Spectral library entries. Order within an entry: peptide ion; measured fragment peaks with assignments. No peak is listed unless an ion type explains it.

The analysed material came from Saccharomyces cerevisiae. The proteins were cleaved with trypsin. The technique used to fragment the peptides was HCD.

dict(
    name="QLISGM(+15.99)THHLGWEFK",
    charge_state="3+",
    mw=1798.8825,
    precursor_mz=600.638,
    data=[(101.071, 19, "a1"), (102.055, 13, "immonium E"), (110.072, 100, "immonium H"), (120.082, 67, "immonium F"), (129.103, 98, "y1-H2O"), (130.087, 37, "y1-NH3"), (147.114, 82, "y1"), (159.092, 12, "immonium W"), (214.156, 70, "a2"), (224.140, 33, "b2-H2O"), (242.151, 27, "b2"), (277.156, 19, "y2-NH3"), (294.183, 76, "y2"), (355.234, 8, "b3"), (423.226, 10, "y3"), (458.740, 11, "y7^2"), (527.267, 16, "y8^2"), (587.293, 11, "b11-H2O^2"), (594.632, 18, "prec-H2O^3"), (666.330, 41, "y5"), (723.339, 73, "y12^2"), (744.866, 9, "b13-H2O^2"), (747.885, 26, "y13-CH4SO^2"), (748.385, 29, "y13-CH4SO^2 isotope"), (779.413, 32, "y6"), (779.878, 26, "y13^2"), (780.383, 31, "y13^2 isotope"), (916.472, 41, "y7"), (1053.531, 13, "y8")]
)
Assignment confidence: almost certain

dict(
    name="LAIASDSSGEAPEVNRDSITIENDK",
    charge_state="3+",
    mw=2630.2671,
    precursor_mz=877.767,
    data=[(129.103, 12, "y1-H2O"), (130.087, 7, "y1-NH3"), (147.114, 15, "y1"), (157.134, 56, "a2"), (185.129, 100, "b2"), (187.073, 6, "internal GE"), (254.151, 8, "internal IAS-H2O"), (256.168, 8, "internal AIA"), (262.141, 14, "y2"), (272.164, 6, "internal IAS"), (274.105, 6, "internal ASD"), (298.214, 40, "b3"), (343.199, 11, "internal AIAS"), (361.134, 6, "internal ASDS"), (369.250, 5, "b4"), (376.184, 23, "y3"), (387.190, 6, "internal IASD"), (487.217, 9, "y4-H2O"), (505.227, 34, "y4"), (618.318, 11, "y5"), (719.368, 18, "y6"), (806.892, 6, "y14-NH3^2"), (815.407, 38, "y14^2"), (842.421, 6, "y15-NH3^2"), (850.927, 26, "y15^2"), (915.457, 11, "y16^2"), (919.474, 10, "y8"), (943.963, 29, "y17^2"), (987.481, 21, "y18^2"), (1030.994, 35, "y19^2"), (1088.521, 30, "y20^2"), (1123.523, 20, "y21-NH3^2"), (1132.027, 57, "y21^2"), (1158.544, 9, "y22-H2O^2"), (1159.038, 18, "y22-NH3^2"), (1167.537, 59, "y22^2"), (1224.068, 10, "y23^2"), (1259.610, 8, "y24^2"), (1304.649, 6, "y11"), (1629.820, 17, "y14")]
)
Assignment confidence: almost certain

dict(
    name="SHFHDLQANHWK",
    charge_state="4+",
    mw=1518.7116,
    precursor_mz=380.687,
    data=[(101.072, 20, "immonium Q"), (110.072, 100, "immonium H"), (120.081, 19, "immonium F"), (129.103, 64, "y1-H2O"), (130.087, 31, "y1-NH3"), (147.113, 48, "y1"), (159.092, 34, "immonium W"), (197.104, 7, "a2"), (225.099, 26, "b2"), (312.632, 16, "b5^2"), (323.148, 5, "internal ANH"), (333.194, 10, "y2"), (400.165, 7, "internal FHD"), (433.200, 6, "b7^2"), (470.243, 6, "y3"), (509.225, 9, "b4"), (624.258, 13, "b5")]
)
Assignment confidence: almost certain